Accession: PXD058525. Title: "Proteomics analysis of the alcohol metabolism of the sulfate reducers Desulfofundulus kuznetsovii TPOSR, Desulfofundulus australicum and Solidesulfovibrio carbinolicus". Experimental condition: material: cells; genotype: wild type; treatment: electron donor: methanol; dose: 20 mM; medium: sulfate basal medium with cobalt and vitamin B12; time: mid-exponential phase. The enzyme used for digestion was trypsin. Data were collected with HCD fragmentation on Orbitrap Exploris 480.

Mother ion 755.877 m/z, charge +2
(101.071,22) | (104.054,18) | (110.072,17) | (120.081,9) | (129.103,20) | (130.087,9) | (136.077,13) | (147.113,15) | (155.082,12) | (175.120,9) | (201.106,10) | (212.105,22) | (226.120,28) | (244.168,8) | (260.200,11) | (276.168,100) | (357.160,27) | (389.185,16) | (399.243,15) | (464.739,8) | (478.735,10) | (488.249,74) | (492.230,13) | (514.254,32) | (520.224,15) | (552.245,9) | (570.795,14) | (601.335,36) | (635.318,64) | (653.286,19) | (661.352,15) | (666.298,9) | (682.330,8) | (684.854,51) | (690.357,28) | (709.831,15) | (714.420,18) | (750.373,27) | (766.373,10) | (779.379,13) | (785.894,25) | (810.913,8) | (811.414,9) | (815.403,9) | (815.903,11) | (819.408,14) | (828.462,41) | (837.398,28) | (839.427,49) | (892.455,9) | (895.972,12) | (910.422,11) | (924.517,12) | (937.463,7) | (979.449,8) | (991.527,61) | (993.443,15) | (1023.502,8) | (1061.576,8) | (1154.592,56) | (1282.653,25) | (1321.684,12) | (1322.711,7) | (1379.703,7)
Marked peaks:
175.120	y1
276.168	y2
488.249	y4
601.335	y5
714.420	y6
828.462	y7
991.527	y8
1154.592	y9
1282.653	y10
1379.703	y11
690.357	y11++
357.160	b3
520.224	b4
910.422	b7
1023.502	b8
201.106	a2
492.230	a4
226.120	int(PQ)
389.185	int(PQY)
552.245	int(PQYY)
666.298	int(PQYYN)
779.379	int(PQYYNI)
101.071	immonium Q
104.054	immonium M
136.077	immonium Y
Likeliest peptide: MPQYYNIIPDTR
Estimated confidence: 99%
PTMs: none; Elemental formula: C68H103N17O20S; Calculated monoisotopic mass: 1509.7286 Da; Intensity explained: 51%; Bonds covered: 10 of 11; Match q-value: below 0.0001; Measured neutral mass: 1509.739 Da; Order not fixed by the main ion series: P9-D10